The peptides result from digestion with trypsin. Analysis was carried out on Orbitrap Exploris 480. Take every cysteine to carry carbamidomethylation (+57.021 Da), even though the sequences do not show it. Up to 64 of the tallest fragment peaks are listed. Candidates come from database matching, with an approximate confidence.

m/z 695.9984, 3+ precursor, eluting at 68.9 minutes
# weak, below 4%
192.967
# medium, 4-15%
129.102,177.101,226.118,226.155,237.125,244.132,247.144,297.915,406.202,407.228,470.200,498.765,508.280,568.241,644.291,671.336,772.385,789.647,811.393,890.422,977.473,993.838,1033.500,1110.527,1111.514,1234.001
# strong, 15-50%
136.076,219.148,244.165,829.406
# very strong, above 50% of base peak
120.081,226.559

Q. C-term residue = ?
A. K = lysine.

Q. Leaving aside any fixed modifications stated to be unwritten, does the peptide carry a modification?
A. No, none.

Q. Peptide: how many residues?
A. A total of 18 residues.

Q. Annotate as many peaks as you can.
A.
y2 +PK: 244.165
y3 +Y: 407.228
y4 +T: 508.280
y5 +Y: 671.336
y6 +T: 772.385
y7 +G: 829.406
y9 +GF: 1033.500
b8: 890.422
y1-H2O: 129.102
y2-H2O: 226.155
y7-H2O: 811.393
y7-H2O++: 406.202
b4-NH3++: 244.132
imm(F): 120.081
imm(Y): 136.076

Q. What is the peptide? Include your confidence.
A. FIDKVGDDYGFGTYTYPK
Certainty: very high

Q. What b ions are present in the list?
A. b8.

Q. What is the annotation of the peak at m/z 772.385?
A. The peak at m/z 772.385 is assigned to y6, which represents the last 6 residues (TYTYPK), charge 1+.

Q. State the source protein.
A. Glycoside hydrolase family 13 (A4H02_06835, A0A1E3G1J3, Fervidobacterium thailandense), residues 446 to 463.